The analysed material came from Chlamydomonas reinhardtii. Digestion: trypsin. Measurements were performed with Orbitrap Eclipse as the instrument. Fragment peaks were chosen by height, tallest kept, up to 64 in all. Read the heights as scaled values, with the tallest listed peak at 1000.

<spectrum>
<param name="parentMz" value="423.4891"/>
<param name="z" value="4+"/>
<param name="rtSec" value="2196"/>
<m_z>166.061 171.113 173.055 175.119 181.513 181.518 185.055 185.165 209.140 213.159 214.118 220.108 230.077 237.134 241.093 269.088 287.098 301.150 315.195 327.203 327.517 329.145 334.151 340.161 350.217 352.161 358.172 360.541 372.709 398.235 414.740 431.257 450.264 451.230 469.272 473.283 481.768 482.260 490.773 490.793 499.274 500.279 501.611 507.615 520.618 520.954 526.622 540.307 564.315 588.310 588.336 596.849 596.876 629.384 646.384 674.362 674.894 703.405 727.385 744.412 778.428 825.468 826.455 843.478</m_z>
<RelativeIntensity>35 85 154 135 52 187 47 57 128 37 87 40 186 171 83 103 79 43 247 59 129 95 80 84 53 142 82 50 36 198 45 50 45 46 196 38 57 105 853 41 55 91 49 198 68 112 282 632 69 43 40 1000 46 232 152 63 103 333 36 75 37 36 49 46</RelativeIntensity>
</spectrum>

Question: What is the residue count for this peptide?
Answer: 17 residues in total.

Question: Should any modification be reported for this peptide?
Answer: No.

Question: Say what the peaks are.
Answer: y1 +R (175.12), y6 (629.38), y6 2+ (315.20), y7 +D (744.41), y7 2+ (372.71), y8 +V (843.48), y9 2+ +H (490.77), y9 3+ (327.52), y10 2+ +V (540.31), y10 3+ (360.54), y11 2+ +L (596.85), y11 3+ (398.24), y12 2+ +V (646.38), y12 3+ (431.26), y13 2+ +G (674.89), y13 3+ (450.26), y14 2+ +G (703.41), y14 3+ (469.27), y15 3+ +D (507.62), y16 3+ +G (526.62), b2 +LG (171.11), y5-NH3 (499.27), y7-NH3 (727.39), y8-H2O (825.47), y8-NH3 (826.46), y9-H2O 2+ (481.77), y9-NH3 2+ (482.26), y11-NH3 2+ (588.34), prec 3+ (564.32), int GD (173.06), int VL-CO (185.17), int VH-CO (209.14), int VL (213.16), int GGV (214.12), int GDG (230.08), int VH (237.13), int GDGG (287.10), int GGVL (327.20), int DGGV (329.15), int LVH (350.22), int HVD (352.16), int VHVD (451.23)

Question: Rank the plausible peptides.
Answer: {"LGDGGVLVHVDLGAGRR": 0.99}

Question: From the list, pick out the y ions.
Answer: y1, y6, y7, y8, y9, y10, y11, y12, y13, y14, y15 and y16.

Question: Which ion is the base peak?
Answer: m/z 596.849 is due to y11 2+, that is, the last 11 residues (LVHVDLGAGRR), charge 2+.

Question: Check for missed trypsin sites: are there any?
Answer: Missed cleavage count: 1; located after R16.

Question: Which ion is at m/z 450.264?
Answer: Peak at m/z 450.264, assigned y13 3+: the last 13 residues (GVLVHVDLGAGRR), charge 3+.